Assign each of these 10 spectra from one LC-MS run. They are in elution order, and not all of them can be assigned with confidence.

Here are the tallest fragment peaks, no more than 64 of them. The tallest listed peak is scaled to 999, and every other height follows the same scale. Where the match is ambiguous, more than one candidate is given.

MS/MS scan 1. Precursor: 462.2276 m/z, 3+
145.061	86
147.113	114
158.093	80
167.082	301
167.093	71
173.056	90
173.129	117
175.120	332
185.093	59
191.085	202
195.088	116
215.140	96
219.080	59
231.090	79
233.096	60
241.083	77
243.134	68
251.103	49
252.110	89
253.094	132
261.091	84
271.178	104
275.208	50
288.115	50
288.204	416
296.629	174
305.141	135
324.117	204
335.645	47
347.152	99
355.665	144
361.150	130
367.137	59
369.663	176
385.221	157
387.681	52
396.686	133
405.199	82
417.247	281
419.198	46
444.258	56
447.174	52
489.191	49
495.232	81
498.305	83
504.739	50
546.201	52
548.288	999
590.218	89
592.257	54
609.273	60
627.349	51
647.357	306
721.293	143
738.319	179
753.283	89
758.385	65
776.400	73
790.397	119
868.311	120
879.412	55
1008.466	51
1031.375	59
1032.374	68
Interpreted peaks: 175.120 -> y1 +R; 288.204 -> y2 +L; 417.247 -> y3 +E; 548.288 -> y4 +M; 647.357 -> y5 +V; 776.400 -> y6 +E; 495.232 -> b4; 609.273 -> b5 +N; 305.141 -> b5^2; 738.319 -> b6 +E; 369.663 -> b6^2; 419.198 -> b7^2 +V; 158.093 -> y1-NH3; 271.178 -> y2-NH3; 758.385 -> y6-H2O; 296.629 -> b5-NH3^2; 721.293 -> b6-NH3; 361.150 -> b6-NH3^2; 215.140 -> int. EL-CO; 233.096 -> int. ME-CO; 243.134 -> int. EL; 252.110 -> int. NH; 253.094 -> int. HD; 261.091 -> int. ME; 367.137 -> int. NHD
Plausible peptides:
1. KNHDNEVMELR: firm, 99%
Theoretical neutral mass: 1383.6565 Da | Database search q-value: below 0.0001 | Neutral mass: 1383.661 Da

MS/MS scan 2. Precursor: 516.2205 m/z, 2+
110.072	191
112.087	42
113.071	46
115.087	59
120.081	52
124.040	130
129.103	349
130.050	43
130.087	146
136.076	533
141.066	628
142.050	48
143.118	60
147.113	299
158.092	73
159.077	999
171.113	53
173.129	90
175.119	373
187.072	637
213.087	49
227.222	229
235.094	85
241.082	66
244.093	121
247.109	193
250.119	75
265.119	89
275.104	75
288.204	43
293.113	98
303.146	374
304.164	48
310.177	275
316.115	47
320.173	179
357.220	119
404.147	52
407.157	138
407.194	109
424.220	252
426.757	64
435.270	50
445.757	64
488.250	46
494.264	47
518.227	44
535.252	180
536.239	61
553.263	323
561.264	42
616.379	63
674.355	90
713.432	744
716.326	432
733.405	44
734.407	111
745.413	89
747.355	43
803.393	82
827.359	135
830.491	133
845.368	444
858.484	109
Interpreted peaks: 147.113 -> y1 +K; 310.177 -> y2 +Y; 424.220 -> y3 +N; 553.263 -> y4 +E; 716.326 -> y5 +Y; 845.368 -> y6 +E; 187.072 -> b2 +GE; 316.115 -> b3 +E; 129.103 -> y1-H2O; 130.087 -> y1-NH3; 407.194 -> y3-NH3; 535.252 -> y4-H2O; 536.239 -> y4-NH3; 827.359 -> y6-H2O; 159.077 -> a2; 244.093 -> int. EN; 265.119 -> int. EY-CO; 275.104 -> int. EY-H2O; 293.113 -> int. EY; 407.157 -> int. YEN; 136.076 -> immonium Y
Plausible peptides:
1. GEEYENYK: firm, 99%
Theoretical neutral mass: 1030.4244 Da | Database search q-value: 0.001 | Neutral mass: 1030.426 Da

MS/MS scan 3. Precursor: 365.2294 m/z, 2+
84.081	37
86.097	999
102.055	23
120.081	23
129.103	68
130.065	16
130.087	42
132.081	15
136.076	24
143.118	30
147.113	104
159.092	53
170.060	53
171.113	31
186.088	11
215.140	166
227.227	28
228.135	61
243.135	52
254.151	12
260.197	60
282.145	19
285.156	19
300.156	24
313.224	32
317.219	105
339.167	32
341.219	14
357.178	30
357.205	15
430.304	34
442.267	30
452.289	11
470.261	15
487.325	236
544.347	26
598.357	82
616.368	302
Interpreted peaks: 147.113 -> y1 +K; 260.197 -> y2 +L; 317.219 -> y3 +G; 430.304 -> y4 +L; 487.325 -> y5 +G; 616.368 -> y6 +E; 243.135 -> b2 +IE; 300.156 -> b3 +G; 470.261 -> b5 +LG; 129.103 -> y1-H2O; 130.087 -> y1-NH3; 598.357 -> y6-H2O; 282.145 -> b3-H2O; 215.140 -> a2; 442.267 -> a5; 143.118 -> int. GL-CO; 171.113 -> int. GL; 228.135 -> int. GLG; 341.219 -> int. GLGL; 357.178 -> int. EGLG; 84.081 -> immonium K-NH3; 86.097 -> immonium L/I; 102.055 -> immonium E
Plausible peptides:
1. IEGLGLK: tentative, 50%
2. IEGIGLK: tentative, 50%
Mass alone cannot separate the I and L versions.
Neutral mass: 728.444 Da

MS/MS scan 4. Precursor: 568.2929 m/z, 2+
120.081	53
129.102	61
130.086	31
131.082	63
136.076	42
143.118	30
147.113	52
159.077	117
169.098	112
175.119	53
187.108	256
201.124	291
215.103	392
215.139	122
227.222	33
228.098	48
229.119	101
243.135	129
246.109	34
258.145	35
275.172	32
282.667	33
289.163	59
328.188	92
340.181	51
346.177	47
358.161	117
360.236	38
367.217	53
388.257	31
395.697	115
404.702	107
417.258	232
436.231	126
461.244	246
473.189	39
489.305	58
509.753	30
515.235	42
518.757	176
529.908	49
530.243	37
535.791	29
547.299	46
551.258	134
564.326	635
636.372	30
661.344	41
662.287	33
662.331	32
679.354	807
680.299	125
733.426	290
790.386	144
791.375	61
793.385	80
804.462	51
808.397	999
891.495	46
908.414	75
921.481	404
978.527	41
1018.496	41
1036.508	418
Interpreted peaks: 147.113 -> y1 +K; 360.236 -> y3 +GR; 417.258 -> y4 +G; 564.326 -> y5 +F; 282.667 -> y5^2; 679.354 -> y6 +D; 340.181 -> y6^2; 808.397 -> y7 +E; 404.702 -> y7^2; 921.481 -> y8 +I; 461.244 -> y8^2; 1036.508 -> y9 +D; 518.757 -> y9^2; 215.103 -> b2 +VD; 328.188 -> b3 +I; 129.102 -> y1-H2O; 130.086 -> y1-NH3; 547.299 -> y5-NH3; 661.344 -> y6-H2O; 662.331 -> y6-NH3; 790.386 -> y7-H2O; 791.375 -> y7-NH3; 395.697 -> y7-H2O^2; 1018.496 -> y9-H2O; 509.753 -> y9-H2O^2; 187.108 -> a2; 201.124 -> int. DI-CO; 215.139 -> int. IE-CO; 229.119 -> int. DI; 243.135 -> int. IE; 358.161 -> int. DIE; 473.189 -> int. DIED; 120.081 -> immonium F
Plausible peptides:
1. VDIEDFGGRK: firm, 99%
Theoretical neutral mass: 1134.5669 Da | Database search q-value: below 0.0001 | Neutral mass: 1134.571 Da

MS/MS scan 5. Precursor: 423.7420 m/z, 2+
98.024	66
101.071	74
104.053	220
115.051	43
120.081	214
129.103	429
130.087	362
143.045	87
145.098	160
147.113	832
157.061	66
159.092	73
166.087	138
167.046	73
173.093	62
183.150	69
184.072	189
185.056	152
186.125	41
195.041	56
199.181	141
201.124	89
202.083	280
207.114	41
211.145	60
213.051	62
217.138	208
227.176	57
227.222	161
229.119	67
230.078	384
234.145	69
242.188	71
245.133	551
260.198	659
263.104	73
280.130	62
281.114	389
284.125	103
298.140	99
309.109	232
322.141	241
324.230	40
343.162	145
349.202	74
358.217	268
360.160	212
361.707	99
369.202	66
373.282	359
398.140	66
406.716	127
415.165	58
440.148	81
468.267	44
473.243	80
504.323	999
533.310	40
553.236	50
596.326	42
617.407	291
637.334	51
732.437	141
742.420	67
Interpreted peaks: 147.113 -> y1 +K; 260.198 -> y2 +I; 373.282 -> y3 +L; 504.323 -> y4 +M; 617.407 -> y5 +I; 732.437 -> y6 +D; 230.078 -> b2 +ND; 343.162 -> b3 +I; 129.103 -> y1-H2O; 130.087 -> y1-NH3; 242.188 -> y2-H2O; 213.051 -> b2-NH3; 202.083 -> a2; 199.181 -> int. LI-CO; 201.124 -> int. DI-CO; 217.138 -> int. IM-CO; 227.176 -> int. LI; 229.119 -> int. DI; 245.133 -> int. IM; 358.217 -> int. IML; 360.160 -> int. DIM; 473.243 -> int. DIML; 104.053 -> immonium M
Plausible peptides:
1. NDIMLIK: good, 95%
Theoretical neutral mass: 845.4681 Da | Neutral mass: 845.469 Da

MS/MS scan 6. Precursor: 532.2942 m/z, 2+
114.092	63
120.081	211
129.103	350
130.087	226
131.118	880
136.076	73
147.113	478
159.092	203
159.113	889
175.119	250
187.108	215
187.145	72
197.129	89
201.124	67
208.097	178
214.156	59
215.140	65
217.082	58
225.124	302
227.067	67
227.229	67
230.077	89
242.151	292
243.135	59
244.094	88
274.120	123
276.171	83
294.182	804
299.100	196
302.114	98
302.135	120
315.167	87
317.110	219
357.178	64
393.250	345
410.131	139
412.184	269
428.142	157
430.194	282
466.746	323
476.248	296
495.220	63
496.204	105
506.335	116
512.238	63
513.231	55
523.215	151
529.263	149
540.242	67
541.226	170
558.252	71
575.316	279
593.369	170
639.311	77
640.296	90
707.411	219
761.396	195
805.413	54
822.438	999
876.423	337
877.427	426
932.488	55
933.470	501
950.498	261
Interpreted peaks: 147.113 -> y1 +K; 294.182 -> y2 +F; 393.250 -> y3 +V; 506.335 -> y4 +L; 593.369 -> y5 +S; 707.411 -> y6 +N; 822.438 -> y7 +D; 950.498 -> y8 +Q; 242.151 -> b2 +LQ; 357.178 -> b3 +D; 558.252 -> b5 +NS; 129.103 -> y1-H2O; 130.087 -> y1-NH3; 276.171 -> y2-H2O; 805.413 -> y7-NH3; 932.488 -> y8-H2O; 933.470 -> y8-NH3; 466.746 -> y8-H2O^2; 225.124 -> b2-NH3; 540.242 -> b5-H2O; 541.226 -> b5-NH3; 214.156 -> a2; 201.124 -> int. SL; 230.077 -> int. DN; 244.094 -> int. QD; 299.100 -> int. DNS-H2O; 315.167 -> int. NSL; 317.110 -> int. DNS; 430.194 -> int. DNSL; 120.081 -> immonium F
Plausible peptides:
1. LQDNSLVFK: firm, 99%
Theoretical neutral mass: 1062.5710 Da | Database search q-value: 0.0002 | Neutral mass: 1062.574 Da

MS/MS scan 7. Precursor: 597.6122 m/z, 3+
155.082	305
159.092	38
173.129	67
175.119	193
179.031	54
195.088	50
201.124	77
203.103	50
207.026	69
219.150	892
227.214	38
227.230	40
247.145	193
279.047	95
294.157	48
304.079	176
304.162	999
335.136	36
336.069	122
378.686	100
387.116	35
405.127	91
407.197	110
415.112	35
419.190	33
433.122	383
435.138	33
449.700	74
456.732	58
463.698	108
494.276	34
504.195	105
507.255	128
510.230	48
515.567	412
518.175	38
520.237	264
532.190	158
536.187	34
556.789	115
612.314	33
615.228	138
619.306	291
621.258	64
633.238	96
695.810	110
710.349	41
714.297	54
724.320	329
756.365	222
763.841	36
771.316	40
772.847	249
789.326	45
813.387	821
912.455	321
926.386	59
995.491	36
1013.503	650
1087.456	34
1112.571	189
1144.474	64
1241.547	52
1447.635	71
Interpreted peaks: 175.119 -> y1 +R; 304.162 -> y2 +E; 419.190 -> y3 +D; 520.237 -> y4 +T; 619.306 -> y5 +V; 756.365 -> y6 +H; 378.686 -> y6^2; 813.387 -> y7 +G; 407.197 -> y7^2; 912.455 -> y8 +V; 456.732 -> y8^2; 1013.503 -> y9 +T; 507.255 -> y9^2; 1112.571 -> y10 +V; 556.789 -> y10^2; 695.810 -> y12^2 +C[+45.9877]E; 1447.635 -> y13 +G; 724.320 -> y13^2; 772.847 -> y14^2 +P; 515.567 -> y14^3; 247.145 -> b2 +VF; 995.491 -> y9-H2O; 763.841 -> y14-H2O^2; 219.150 -> a2; 155.082 -> int. PG; 173.129 -> int. VT-CO; 179.031 -> int. GC[+45.9877]-CO; 195.088 -> int. GH; 201.124 -> int. VT; 207.026 -> int. GC[+45.9877]; 279.047 -> int. C[+45.9877]E; 294.157 -> int. VGH; 304.079 -> int. PGC[+45.9877]; 336.069 -> int. GC[+45.9877]E; 433.122 -> int. PGC[+45.9877]E; 435.138 -> int. GC[+45.9877]EV; 532.190 -> int. PGC[+45.9877]EV; 633.238 -> int. PGC[+45.9877]EVT
Plausible peptides:
1. VFPGC[+45.9877]EVTVGHVTDER: good, 90%
Neutral mass: 1789.815 Da

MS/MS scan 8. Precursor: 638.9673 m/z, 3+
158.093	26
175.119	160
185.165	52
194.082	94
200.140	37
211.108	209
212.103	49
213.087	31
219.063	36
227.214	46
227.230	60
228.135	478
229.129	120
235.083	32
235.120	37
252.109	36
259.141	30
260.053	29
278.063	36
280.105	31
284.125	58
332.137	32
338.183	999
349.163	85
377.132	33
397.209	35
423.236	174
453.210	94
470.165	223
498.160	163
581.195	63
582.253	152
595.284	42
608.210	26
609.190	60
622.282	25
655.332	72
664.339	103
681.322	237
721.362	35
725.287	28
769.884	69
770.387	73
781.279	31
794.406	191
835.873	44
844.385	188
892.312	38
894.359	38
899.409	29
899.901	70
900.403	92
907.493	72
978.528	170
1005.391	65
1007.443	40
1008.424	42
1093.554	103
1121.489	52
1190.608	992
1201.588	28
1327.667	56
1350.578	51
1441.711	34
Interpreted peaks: 175.119 -> y1 +R; 338.183 -> y2 +Y; 453.210 -> y3 +D; 582.253 -> y4 +E; 681.322 -> y5 +V; 794.406 -> y6 +L; 907.493 -> y7 +L; 978.528 -> y8 +A; 1093.554 -> y9 +D; 1190.608 -> y10 +P; 1327.667 -> y11 +H; 664.339 -> y11^2; 1441.711 -> y12 +N; 721.362 -> y12^2; 769.884 -> y13^2 +P; 844.385 -> y14^2 +C[+45.9877]; 228.135 -> b2 +VQ; 377.132 -> b3 +C[+45.9877]; 725.287 -> b6 +PNH; 1121.489 -> b10; 158.093 -> y1-NH3; 655.332 -> y11-H2O^2; 835.873 -> y14-NH3^2; 899.409 -> y15-H2O^2; 899.901 -> y15-NH3^2; 211.108 -> b2-NH3; 200.140 -> a2; 212.103 -> int. PN; 213.087 -> int. PD; 235.120 -> int. HP; 252.109 -> int. NH; 278.063 -> int. QC[+45.9877]; 284.125 -> int. PDA; 349.163 -> int. PNH; 397.209 -> int. PDAL; 498.160 -> int. C[+45.9877]PNH; 770.387 -> y13^2+i; 900.403 -> y15-NH3^2+i
Plausible peptides:
1. VQC[+45.9877]PNHPDALLVEDYR: good, 90%
Neutral mass: 1913.880 Da

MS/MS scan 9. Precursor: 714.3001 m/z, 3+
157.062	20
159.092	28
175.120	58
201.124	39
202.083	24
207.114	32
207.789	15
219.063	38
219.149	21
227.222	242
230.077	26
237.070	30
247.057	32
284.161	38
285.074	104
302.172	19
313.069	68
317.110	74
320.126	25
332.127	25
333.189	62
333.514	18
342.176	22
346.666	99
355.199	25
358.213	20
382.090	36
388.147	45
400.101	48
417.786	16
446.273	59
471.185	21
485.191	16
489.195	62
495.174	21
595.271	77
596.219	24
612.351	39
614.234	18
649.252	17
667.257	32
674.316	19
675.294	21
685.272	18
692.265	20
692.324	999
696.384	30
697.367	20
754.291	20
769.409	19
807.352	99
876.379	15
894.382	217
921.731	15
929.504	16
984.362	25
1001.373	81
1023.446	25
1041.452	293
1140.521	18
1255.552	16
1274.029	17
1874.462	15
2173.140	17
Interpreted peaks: 175.120 -> y1 +R; 333.189 -> y3 +GT; 446.273 -> y4 +L; 595.271 -> y5 +C[+45.9877]; 692.324 -> y6 +P; 346.666 -> y6^2; 807.352 -> y7 +D; 894.382 -> y8 +S; 1041.452 -> y9 +F; 1140.521 -> y10 +V; 1255.552 -> y11 +D; 313.069 -> b2 +YC[+45.9877]; 400.101 -> b3 +S; 614.234 -> b5 +LT; 685.272 -> b6 +A; 1001.373 -> b9 +SND; 674.316 -> y6-H2O; 675.294 -> y6-NH3; 876.379 -> y8-H2O; 1023.446 -> y9-H2O; 382.090 -> b3-H2O; 495.174 -> b4-H2O; 596.219 -> b5-H2O; 667.257 -> b6-H2O; 754.291 -> b7-H2O; 285.074 -> a2; 201.124 -> int. SL; 202.083 -> int. SN; 219.063 -> int. PC[+45.9877]-CO; 230.077 -> int. ND; 247.057 -> int. PC[+45.9877]; 284.161 -> int. SLT-H2O; 302.172 -> int. SLT; 317.110 -> int. SND; 388.147 -> int. ASND
Plausible peptides:
1. YC[+45.9877]SLTASNDVFSDPC[+45.9877]LGTR: good, 90%
Neutral mass: 2139.878 Da

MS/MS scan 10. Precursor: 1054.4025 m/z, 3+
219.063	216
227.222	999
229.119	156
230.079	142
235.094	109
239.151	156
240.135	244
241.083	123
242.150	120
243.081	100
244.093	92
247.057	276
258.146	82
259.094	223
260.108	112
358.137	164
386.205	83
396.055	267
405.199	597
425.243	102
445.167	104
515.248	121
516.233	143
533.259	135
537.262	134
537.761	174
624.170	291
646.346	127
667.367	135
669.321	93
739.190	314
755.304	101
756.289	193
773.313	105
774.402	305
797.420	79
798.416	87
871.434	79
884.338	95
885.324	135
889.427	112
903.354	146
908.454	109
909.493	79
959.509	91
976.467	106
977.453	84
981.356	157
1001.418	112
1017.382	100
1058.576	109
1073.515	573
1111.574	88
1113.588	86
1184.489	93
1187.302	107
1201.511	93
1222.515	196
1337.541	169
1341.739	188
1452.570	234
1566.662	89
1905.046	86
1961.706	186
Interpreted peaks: 405.199 -> y3 +KEE; 533.259 -> y4 +Q; 646.346 -> y5 +L; 774.402 -> y7 +GA; 889.427 -> y8 +D; 976.467 -> y9 +S; 1073.515 -> y10 +P; 537.262 -> y10^2; 1222.515 -> y11 +C[+45.9877]; 1337.541 -> y12 +D; 1452.570 -> y13 +D; 230.079 -> b2 +DN; 358.137 -> b3 +Q; 445.167 -> b4 +S; 773.313 -> b8; 1001.418 -> b10 +EV; 1201.511 -> b12 +EA; 259.094 -> y2-H2O; 515.248 -> y4-H2O; 516.233 -> y4-NH3; 755.304 -> b8-H2O; 756.289 -> b8-NH3; 884.338 -> b9-H2O; 885.324 -> b9-NH3; 219.063 -> int. PC[+45.9877]-CO; 229.119 -> int. VE; 240.135 -> int. KE-H2O; 242.150 -> int. LQ; 244.093 -> int. DGA; 247.057 -> int. PC[+45.9877]; 258.146 -> int. KE; 386.205 -> int. QKE; 396.055 -> int. PC[+45.9877]C[+45.9877]; 624.170 -> int. PC[+45.9877]C[+45.9877]LD; 739.190 -> int. PC[+45.9877]C[+45.9877]LDD; 537.761 -> y10^2+i
Plausible peptides:
1. DNQSGDGVEVEAPC[+45.9877]C[+45.9877]LDDC[+45.9877]PSDGALQKEE: good, 90%
Neutral mass: 3160.186 Da

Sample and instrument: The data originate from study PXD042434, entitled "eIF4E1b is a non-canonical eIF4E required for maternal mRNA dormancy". The biological source of the sample is Danio rerio. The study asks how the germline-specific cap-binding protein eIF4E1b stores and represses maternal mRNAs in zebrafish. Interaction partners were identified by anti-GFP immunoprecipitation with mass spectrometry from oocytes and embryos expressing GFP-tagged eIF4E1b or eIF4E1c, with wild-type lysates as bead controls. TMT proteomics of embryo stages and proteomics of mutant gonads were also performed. Anti-GFP agarose immunoprecipitation from oocyte or embryo lysates, on-bead tryptic digestion; nanoLC (PepMap C18, 120 min gradient) on Orbitrap Exploris 480 or Orbitrap Eclipse with FAIMS, data-dependent acquisition. Enzyme used for proteolysis: trypsin. Precursor fragmentation: HCD.